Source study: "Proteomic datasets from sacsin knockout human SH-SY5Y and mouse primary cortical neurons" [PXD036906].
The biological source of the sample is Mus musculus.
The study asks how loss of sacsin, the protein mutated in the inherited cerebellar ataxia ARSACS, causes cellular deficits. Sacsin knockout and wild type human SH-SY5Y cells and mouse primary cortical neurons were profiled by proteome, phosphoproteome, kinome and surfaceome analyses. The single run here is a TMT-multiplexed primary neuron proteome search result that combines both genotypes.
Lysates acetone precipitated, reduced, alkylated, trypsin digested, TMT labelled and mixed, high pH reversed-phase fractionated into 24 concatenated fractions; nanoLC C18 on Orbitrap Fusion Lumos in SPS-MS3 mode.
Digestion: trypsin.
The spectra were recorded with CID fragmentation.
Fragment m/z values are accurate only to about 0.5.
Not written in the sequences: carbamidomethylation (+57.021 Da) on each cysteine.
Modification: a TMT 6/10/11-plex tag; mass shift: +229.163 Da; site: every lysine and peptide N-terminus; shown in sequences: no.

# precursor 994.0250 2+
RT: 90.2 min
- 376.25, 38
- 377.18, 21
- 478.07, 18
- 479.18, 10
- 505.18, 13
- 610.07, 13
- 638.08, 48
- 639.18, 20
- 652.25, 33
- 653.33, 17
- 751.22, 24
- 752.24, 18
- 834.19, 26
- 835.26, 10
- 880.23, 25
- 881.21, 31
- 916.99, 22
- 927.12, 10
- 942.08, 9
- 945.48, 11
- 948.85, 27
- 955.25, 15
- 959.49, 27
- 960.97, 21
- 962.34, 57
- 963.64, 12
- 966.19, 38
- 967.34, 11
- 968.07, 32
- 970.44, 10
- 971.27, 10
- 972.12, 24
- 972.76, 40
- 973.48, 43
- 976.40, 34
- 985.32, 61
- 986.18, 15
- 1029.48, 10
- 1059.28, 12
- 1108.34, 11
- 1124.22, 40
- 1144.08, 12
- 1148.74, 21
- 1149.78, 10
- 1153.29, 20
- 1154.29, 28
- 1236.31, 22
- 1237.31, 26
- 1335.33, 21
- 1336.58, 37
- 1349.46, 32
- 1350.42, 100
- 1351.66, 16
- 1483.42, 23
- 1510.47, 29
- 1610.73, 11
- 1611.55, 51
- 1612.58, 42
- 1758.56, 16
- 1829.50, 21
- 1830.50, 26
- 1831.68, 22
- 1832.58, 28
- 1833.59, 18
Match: FTCPVCLEVFEK (99%)
Modifications: only the fixed ones; Elemental formula: C85[13C]8H145N17[15N]2O24S2; Calculated mass: 1986.0360 Da; Intensity explained: 33%; Taxon: Mus musculus; Observed mass: 1986.035 Da; Residues the ladder does not order: P4-V5, C6-L7
Fragment matches:
| m/z | ion |
|---|---|
| 1611.55 | b11 |
| 638.08 | b3 |
| 1612.58 | b11 M+1 |
| 376.25 | y1 |
| 976.40 | b6-H2O or y6-NH3 |
| 652.25 | y3 |
| 1349.46 | y9 |
| 834.19 | b5 |
| 880.23 | y5 |
| 751.22 | y4 |
| 1236.31 | b8 |
| 1335.33 | b9 |
| 1153.29 | y7 |
| 639.18 | b3 M+1 |
| 478.07 | b2 |
| 653.33 | y3 M+1 |
| 610.07 | a3 |
| 505.18 | y2 |
| 1610.73 | y11 |
| 835.26 | b5 M+1 |